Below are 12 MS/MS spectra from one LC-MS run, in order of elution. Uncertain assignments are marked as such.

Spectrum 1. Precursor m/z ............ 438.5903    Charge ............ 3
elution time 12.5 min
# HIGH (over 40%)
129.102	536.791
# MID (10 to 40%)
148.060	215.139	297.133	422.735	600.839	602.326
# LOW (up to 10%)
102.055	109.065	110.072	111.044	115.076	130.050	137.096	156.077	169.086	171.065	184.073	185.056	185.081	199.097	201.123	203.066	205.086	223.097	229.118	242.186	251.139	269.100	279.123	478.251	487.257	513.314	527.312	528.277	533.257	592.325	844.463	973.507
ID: LKVENKNRALE
Conf.: 99%
Mods: none | Mass error: +2.1 ppm | Backbone bonds with an ion: 7 of 10 | Protein match: Lysosome-associated membrane glycoprotein 1 (Lamp1, P11438) | Order taken from the database: N5-K6, N7-A9
Matched peaks: 102.055 is imm. E, 130.050 is y1-H2O+, 148.060 is y1+, 201.123 is internal VE-CO, 229.118 is internal VE, 242.186 is b2+, 422.735 is y7++, 478.251 is y8-H2O++, 487.257 is y8++, 527.312 is b9++, 528.277 is y9-NH3++, 536.791 is y9++, 592.325 is y10-NH3++, 600.839 is y10++, 602.326 is y5+, 844.463 is y7+, 973.507 is y8+

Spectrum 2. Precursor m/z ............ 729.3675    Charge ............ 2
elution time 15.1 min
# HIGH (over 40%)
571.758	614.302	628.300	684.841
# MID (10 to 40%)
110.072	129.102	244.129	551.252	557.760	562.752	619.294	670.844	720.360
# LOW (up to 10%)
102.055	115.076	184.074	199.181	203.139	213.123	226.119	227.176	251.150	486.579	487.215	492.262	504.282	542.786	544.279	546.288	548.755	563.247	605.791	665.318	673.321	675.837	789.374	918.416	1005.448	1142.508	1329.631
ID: KDSSKQDESHLLA
Conf.: 99%
Mods: none | Mass error: +3.2 ppm | Backbone bonds with an ion: 9 of 12 | Protein match: Proenkephalin-A (Penk, P22005) | Order taken from the database: S3-K5, Q6-D7
Matched peaks: 102.055 is imm. E, 110.072 is imm. H, 199.181 is internal LL-CO, 203.139 is y2+, 226.119 is b2-H2O+, 227.176 is internal LL, 244.129 is b2+, 251.150 is internal HL, 546.288 is b5+, 562.752 is b10-H2O++, 563.247 is b10-NH3++, 571.758 is b10++, 619.294 is b11-H2O++, 628.300 is b11++, 665.318 is y12++, 675.837 is b12-H2O++, 684.841 is b12++, 720.360 is p-H2O++, 789.374 is b7+, 918.416 is b8+, 1005.448 is b9+, 1142.508 is b10+, 1329.631 is y12+

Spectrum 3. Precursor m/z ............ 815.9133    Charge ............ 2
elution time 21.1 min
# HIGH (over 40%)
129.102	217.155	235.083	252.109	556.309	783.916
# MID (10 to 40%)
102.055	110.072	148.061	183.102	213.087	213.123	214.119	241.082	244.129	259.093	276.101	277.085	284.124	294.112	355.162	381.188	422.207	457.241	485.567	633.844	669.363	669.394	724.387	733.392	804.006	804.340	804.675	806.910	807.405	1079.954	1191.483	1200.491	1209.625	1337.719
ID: (ac)-ATSASSHLNKGIKQM(ox)
Conf.: 60%
Matched peaks: 102.055 is y1-CH4SO+, 110.072 is imm. H, 276.101 is y2-H2O+, 277.085 is y2-NH3+, 284.124 is b3-H2O+, 294.112 is y2+, 355.162 is b4-H2O+, 422.207 is y3+, 669.363 is b13++, 724.387 is b14-H2O++, 733.392 is b14++, 783.916 is p-CH4SO++, 806.910 is p-H2O++, 807.405 is p-NH3++, 1209.625 is b12+, 1337.719 is b13+

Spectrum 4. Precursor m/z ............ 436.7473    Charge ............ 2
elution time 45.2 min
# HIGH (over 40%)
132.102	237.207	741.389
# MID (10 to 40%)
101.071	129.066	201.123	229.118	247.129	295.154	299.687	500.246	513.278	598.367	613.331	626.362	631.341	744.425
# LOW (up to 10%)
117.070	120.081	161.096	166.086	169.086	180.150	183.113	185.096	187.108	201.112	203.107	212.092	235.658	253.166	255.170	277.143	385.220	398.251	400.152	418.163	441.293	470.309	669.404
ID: GAIRDIDL
Conf.: 99%
Mods: none | Mass error: +4.3 ppm | Backbone bonds with an ion: 6 of 7 | Protein match: Serine/arginine-rich splicing factor 1 (Srsf1, Q6PDM2) | Order taken from the database: G1-A2
Matched peaks: 101.071 is a2+, 129.066 is b2+, 132.102 is y1+, 229.118 is y2-H2O+, 247.129 is y2+, 385.220 is internal IRD, 398.251 is b4+, 500.246 is internal RDID, 513.278 is b5+, 598.367 is a6+, 613.331 is y5-H2O+, 626.362 is b6+, 631.341 is y5+, 741.389 is b7+, 744.425 is y6+

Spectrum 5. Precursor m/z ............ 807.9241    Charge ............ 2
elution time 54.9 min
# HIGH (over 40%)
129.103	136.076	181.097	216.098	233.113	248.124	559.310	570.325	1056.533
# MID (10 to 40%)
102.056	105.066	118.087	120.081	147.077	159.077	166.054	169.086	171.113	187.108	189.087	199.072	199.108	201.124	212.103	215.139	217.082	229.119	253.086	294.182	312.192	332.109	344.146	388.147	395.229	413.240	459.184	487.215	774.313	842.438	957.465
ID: DSANVKQVDVPTLTGA
Conf.: 90%
Mods: none | Mass error: +4.7 ppm | Backbone bonds with an ion: 7 of 15 | Protein match: ATP synthase F(1) complex subunit delta, mitochondrial (Atp5f1d, Q9D3D9) | Order taken from the database: D1-N4, K6-V8, P11-L13, G15-A16
Matched peaks: 147.077 is y2+, 248.124 is y3+, 294.182 is internal PTL-H2O, 312.192 is internal PTL, 388.147 is b4+, 413.240 is internal PTLT, 487.215 is b5+, 559.310 is y6+, 842.438 is b8+, 957.465 is b9+, 1056.533 is b10+

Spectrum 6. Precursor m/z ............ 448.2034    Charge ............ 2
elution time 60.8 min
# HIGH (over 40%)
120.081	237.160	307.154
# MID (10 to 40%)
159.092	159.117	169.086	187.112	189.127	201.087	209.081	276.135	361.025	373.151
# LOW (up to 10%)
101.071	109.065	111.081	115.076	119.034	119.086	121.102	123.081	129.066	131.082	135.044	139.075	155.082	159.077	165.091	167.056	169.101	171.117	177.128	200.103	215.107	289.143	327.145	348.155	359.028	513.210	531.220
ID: ASWGEFQA
Conf.: 90%
Mods: none | Mass error: +5.7 ppm | Backbone bonds with an ion: 2 of 7 | Protein match: Neurosecretory protein VGF (Vgf, Q0VGU4) | Order taken from the database: A1-S2, W3-E5, F6-A8
Matched peaks: 101.071 is imm. Q, 120.081 is imm. F, 131.082 is a2+, 159.077 is b2+, 159.092 is imm. W, 200.103 is y2-H2O+, 201.087 is y2-NH3+, 327.145 is b3-H2O+, 348.155 is y3-NH3+, 373.151 is internal WGE, 513.210 is b5-H2O+, 531.220 is b5+

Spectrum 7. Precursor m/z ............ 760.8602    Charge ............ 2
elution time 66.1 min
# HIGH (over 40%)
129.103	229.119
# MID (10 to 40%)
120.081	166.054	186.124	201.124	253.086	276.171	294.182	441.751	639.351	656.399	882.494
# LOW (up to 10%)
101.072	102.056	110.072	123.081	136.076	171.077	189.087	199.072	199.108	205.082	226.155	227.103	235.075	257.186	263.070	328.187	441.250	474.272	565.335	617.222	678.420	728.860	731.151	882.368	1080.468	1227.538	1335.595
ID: GKGEM(ox)DTFPTFKF
Conf.: 90%
Mods: oxidation on M5 | Mass error: +2.7 ppm | Backbone bonds with an ion: 4 of 12 | Protein match: ATP synthase peripheral stalk subunit F6, mitochondrial (Atp5pf, P97450) | Order taken from the database: G1-K2, G3-F8, P9-T10, K12-F13
Matched peaks: 102.056 is imm. E, 120.081 is imm. F, 186.124 is b2+, 276.171 is y2-H2O+, 294.182 is y2+, 441.250 is y3+, 617.222 is b6-NH3+, 639.351 is y5+, 728.860 is p-CH4SO++, 882.368 is b8+, 1080.468 is b10+, 1227.538 is b11+, 1335.595 is y11+

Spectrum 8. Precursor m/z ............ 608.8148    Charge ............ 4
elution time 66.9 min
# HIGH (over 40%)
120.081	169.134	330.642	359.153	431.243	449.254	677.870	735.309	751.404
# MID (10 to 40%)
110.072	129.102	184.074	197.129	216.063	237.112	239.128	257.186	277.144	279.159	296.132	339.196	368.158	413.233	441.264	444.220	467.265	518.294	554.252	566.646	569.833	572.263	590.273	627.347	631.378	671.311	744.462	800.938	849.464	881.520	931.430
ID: RTGEM(ox)SGPVFTDSGIHIILRTE
Conf.: 99%
Mods: oxidation on M5 | Mass error: +5.6 ppm | Backbone bonds with an ion: 12 of 21 | Protein match: Peptidyl-prolyl cis-trans isomerase NIMA-interacting 1 (Pin1, Q9QUR7) | Order taken from the database: R1-E4, S6-G7, S13-I15, L19-E22
Matched peaks: 110.072 is imm. H, 120.081 is imm. F, 169.134 is internal PV-CO, 197.129 is internal PV, 296.132 is b5++, 330.642 is b6-H2O++, 359.153 is b7-H2O++, 368.158 is b7++, 441.264 is y7++, 444.220 is b4+, 518.294 is y4+, 566.646 is y15+++, 569.833 is y10++, 590.273 is b11++, 627.347 is y11++, 631.378 is y5+, 671.311 is b7-CH4SO+, 677.870 is y12++, 735.309 is b7+, 744.462 is y6+, 751.404 is y13++, 800.938 is y14++, 849.464 is y15++, 881.520 is y7+, 931.430 is b9+

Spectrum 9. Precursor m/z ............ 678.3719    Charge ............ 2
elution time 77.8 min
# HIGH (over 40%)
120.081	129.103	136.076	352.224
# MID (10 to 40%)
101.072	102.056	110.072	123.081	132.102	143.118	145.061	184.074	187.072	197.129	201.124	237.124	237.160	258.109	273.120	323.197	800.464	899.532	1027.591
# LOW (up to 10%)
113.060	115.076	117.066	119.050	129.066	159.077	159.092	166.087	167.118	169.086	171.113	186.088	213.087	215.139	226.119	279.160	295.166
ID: GEAAGAVQELARAL
Conf.: 90%
Mods: none | Mass error: +6.5 ppm | Backbone bonds with an ion: 6 of 13 | Protein match: ProSAAS (Pcsk1n, Q9QXV0) | Order taken from the database: G1-E2, G5-A6, Q8-A13
Matched peaks: 101.072 is imm. Q, 102.056 is imm. E, 132.102 is y1+, 159.077 is a2+, 187.072 is b2+, 258.109 is b3+, 800.464 is y7+, 899.532 is y8+, 1027.591 is y10+

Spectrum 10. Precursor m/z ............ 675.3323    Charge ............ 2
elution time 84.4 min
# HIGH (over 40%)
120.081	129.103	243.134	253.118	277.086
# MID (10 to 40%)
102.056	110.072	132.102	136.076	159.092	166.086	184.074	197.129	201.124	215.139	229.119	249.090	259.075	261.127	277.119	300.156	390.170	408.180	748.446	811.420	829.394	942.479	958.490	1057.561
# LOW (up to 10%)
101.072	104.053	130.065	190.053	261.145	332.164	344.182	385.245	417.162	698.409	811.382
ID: LEGLSEEAIM(ox)EL
Conf.: 99%
Mods: oxidation on M10 | Mass error: +5.1 ppm | Backbone bonds with an ion: 6 of 11 | Protein match: Phosphoglycerate mutase 1 (Pgam1, Q9DBJ1) | Order taken from the database: L1-E2, L4-A8
Matched peaks: 102.056 is imm. E, 104.053 is imm. M, 132.102 is y1+, 215.139 is a2+, 243.134 is b2+, 261.145 is y2+, 300.156 is b3+, 332.164 is internal AIM(ox), 344.182 is y3-CH4SO+, 390.170 is y3-H2O+, 408.180 is y3+, 417.162 is internal SEEA, 811.382 is b8-H2O+, 829.394 is b8+, 942.479 is b9+

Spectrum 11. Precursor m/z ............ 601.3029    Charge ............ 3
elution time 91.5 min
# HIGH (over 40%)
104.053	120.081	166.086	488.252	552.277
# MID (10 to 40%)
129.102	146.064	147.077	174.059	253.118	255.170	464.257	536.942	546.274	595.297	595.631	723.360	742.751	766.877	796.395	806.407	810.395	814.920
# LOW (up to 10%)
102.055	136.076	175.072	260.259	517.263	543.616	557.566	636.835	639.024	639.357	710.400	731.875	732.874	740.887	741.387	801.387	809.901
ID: (ac)-MMNFLRRRLSDSSF
Conf.: 90%
Mods: acetylation on the N-terminus | Mass error: +5.8 ppm | Backbone bonds with an ion: 4 of 13 | Protein match: Synapsin-2 (Syn2, Q64332) | Order taken from the database: M2-D11
Matched peaks: 104.053 is imm. M, 120.081 is imm. F, 146.064 is a1+, 147.077 is internal SS-CO, 166.086 is y1+, 174.059 is b1+, 175.072 is internal SS, 253.118 is y2+, 543.616 is y13+++, 595.297 is p-H2O+++, 595.631 is p-H2O+++ iso1, 723.360 is b11-NH3++, 731.875 is b11++, 740.887 is y12-NH3++, 741.387 is y12-NH3++ iso1, 766.877 is b12-NH3++, 806.407 is y13-NH3++, 809.901 is b13-H2O++, 810.395 is b13-NH3++, 814.920 is y13++

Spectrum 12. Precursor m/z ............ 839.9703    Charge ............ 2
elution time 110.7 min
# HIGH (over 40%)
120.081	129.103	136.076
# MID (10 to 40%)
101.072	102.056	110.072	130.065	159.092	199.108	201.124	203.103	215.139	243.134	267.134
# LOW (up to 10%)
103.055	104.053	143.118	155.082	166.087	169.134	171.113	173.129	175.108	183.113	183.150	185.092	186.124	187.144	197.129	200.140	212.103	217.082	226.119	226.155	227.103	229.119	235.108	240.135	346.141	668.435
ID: ELIAKIPNFWVTTF
Conf.: 90%
Mods: none | Mass error: +7.7 ppm | Backbone bonds with an ion: 4 of 13 | Order taken from the database: E1-L2, I3-I6, P7-T12
Matched peaks: 102.056 is a1+, 120.081 is imm. F, 159.092 is imm. W, 166.087 is y1+, 215.139 is a2+, 243.134 is b2+, 267.134 is y2+, 668.435 is b6+

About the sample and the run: The biological material was derived from Mus musculus. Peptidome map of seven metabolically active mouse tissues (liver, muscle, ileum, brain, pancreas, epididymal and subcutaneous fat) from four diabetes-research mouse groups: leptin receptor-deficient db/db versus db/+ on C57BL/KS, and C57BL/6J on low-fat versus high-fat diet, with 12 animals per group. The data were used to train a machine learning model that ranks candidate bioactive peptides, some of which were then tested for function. Experimental condition: material: brain; strain: C57BL/KS; genotype: Lepr db/+; health: lean control; time: age 15 weeks. Take into account that no protease digestion was applied to these peptides. Fragmentation method: HCD.